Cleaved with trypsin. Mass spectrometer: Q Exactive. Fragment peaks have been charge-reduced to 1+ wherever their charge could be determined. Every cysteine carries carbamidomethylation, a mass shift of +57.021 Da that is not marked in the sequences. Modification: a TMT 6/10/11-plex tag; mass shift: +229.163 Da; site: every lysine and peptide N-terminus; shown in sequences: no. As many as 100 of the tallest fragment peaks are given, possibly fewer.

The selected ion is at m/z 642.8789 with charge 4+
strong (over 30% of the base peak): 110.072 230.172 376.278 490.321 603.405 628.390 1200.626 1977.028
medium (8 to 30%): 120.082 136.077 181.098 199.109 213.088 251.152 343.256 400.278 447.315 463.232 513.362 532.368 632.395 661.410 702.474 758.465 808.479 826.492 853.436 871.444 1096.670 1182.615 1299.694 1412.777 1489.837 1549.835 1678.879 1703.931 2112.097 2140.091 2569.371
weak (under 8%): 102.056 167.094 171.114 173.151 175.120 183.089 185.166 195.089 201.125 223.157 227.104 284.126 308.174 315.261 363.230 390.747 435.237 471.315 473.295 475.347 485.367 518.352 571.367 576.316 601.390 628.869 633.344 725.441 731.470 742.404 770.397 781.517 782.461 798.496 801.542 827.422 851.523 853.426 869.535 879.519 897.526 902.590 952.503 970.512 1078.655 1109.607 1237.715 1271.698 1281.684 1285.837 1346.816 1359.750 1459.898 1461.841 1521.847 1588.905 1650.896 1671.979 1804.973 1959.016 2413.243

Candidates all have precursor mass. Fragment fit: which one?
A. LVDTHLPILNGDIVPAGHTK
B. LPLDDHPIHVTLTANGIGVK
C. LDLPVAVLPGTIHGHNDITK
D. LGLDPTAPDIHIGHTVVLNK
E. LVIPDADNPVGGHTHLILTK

Candidate D.

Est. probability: 0.99
Fragment annotation: 376.278: y1, 490.321: y2, 603.405: y3, 702.474: y4, 801.542: y5, 902.590: y6, 1096.670: y8, 1346.816: y10, 1459.898: y11, 1671.979: y13, 343.256: b1, 400.278: b2, 513.362: b3, 628.390: b4, 725.441: b5, 826.492: b6, 897.526: b7, 1109.607: b9, 1359.750: b11, 473.295: y2-17, 1078.655: y8-18, 808.479: b6-18, 879.519: b7-18, 315.261: a1, 485.367: a3, 798.496: a6, 869.535: a7, 284.126: internal APD, 308.174: internal HIG, 463.232: internal PDIH, 576.316: internal PDIHI, 110.072: imm(H), 230.172: whole tag